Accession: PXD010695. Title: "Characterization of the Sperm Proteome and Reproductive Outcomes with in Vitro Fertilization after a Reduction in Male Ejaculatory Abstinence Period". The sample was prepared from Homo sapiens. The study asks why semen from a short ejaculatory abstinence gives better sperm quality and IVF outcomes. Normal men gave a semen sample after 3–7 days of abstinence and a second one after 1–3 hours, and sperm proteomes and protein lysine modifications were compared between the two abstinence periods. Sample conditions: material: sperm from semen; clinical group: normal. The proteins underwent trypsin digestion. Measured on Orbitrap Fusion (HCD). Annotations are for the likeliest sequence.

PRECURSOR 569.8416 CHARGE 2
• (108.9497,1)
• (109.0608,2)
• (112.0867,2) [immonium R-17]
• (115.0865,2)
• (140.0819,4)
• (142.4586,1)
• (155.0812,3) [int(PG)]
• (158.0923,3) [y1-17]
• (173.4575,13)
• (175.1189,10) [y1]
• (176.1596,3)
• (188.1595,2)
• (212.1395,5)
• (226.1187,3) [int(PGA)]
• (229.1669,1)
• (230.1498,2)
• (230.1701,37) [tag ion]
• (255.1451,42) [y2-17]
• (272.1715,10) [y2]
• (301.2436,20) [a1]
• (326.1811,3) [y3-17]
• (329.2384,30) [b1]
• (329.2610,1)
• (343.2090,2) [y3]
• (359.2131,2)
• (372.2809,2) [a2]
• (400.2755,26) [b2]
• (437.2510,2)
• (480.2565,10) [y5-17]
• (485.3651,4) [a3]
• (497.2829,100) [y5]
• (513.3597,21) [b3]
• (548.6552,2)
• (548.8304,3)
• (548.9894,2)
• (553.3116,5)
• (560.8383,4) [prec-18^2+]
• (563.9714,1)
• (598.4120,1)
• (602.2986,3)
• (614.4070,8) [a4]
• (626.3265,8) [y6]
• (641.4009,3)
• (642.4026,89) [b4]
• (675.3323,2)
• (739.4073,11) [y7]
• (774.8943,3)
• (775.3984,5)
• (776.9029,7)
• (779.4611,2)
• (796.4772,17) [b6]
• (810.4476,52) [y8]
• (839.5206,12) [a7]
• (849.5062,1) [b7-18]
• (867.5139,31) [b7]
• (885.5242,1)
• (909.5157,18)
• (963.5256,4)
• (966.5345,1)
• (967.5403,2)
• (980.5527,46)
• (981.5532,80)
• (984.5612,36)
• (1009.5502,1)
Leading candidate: (tmt)-VAIEPGAPR
Certainty: near certain, 99%
Alternatives: none
Mods: a TMT 6/10/11-plex tag on the N-terminus
Chemical formula: C48[13C]4H88N13[15N]O14
Calculated monoisotopic mass: 1137.6709 Da
Source protein: Sorbitol dehydrogenase (SORD, Q00796)
Protein positions: 92-100
Species: Homo sapiens
Precursor neutral mass: 1137.669 Da
Stretches of unproven order: P5-G6